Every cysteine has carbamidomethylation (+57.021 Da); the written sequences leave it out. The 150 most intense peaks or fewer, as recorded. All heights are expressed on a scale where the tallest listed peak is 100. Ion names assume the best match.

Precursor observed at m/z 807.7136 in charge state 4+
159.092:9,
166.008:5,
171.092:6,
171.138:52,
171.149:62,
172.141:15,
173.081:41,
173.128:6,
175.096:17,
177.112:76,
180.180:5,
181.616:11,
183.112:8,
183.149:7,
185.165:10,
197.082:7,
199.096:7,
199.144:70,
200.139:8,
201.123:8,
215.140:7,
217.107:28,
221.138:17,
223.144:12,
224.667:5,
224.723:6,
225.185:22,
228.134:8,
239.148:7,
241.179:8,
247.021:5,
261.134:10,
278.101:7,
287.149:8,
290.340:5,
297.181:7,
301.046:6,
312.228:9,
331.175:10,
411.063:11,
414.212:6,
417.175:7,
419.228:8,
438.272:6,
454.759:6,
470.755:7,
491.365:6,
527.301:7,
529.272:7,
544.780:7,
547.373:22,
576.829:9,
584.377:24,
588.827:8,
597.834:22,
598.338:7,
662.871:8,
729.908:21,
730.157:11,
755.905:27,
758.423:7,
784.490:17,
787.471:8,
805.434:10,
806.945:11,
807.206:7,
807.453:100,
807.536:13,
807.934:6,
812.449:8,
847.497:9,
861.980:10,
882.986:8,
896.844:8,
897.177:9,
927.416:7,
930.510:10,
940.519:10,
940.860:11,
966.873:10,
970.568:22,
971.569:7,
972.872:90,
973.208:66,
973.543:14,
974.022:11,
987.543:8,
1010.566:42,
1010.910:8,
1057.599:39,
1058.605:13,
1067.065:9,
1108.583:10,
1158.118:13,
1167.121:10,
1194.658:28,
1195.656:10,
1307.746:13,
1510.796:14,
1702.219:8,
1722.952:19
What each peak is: {"972.872": "y27+++", "199.144": "b2", "973.208": "y27+++ iso1", "171.149": "a2", "1010.566": "y28+++", "1057.599": "y10", "1194.658": "y11", "584.377": "y6", "970.568": "y9", "597.834": "y11++", "729.908": "y27++++", "784.490": "y8", "973.543": "y27+++ iso2", "1307.746": "y12", "1058.605": "y10 iso1", "940.860": "y26+++ iso1", "730.157": "y27++++ iso1", "940.519": "y26+++", "1195.656": "y11 iso1", "897.177": "y25+++ iso1", "312.228": "b3", "159.092": "imm(W)", "882.986": "y17++", "1010.910": "y28+++ iso1", "896.844": "y25+++", "588.827": "y11-H2O++", "971.569": "y9 iso1", "598.338": "y11++ iso1", "438.272": "internal-PALGV"}
Ranking:
1. VVLPMNSQIRILVTAADVIHSWTVPALGVK | 0.90
Chemical formula: C148H247N39O39S; Theoretical neutral mass: 3226.8264 Da; Error: -0.3 ppm; Intensity explained: 42%; Observed mass: 3226.825 Da

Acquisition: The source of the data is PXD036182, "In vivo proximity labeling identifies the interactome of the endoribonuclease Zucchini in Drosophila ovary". The sample under study is from Drosophila melanogaster. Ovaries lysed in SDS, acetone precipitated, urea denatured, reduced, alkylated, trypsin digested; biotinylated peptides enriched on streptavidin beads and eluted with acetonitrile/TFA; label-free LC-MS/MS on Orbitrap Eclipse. Sample details: material: ovary; genotype: transgenic Zucchini-TurboID; treatment: bait: Zucchini-TurboID; extract: streptavidin-enriched biotinylated peptides. The proteins had been digested by trypsin. Precursors were fragmented using HCD; instrument: Orbitrap Eclipse.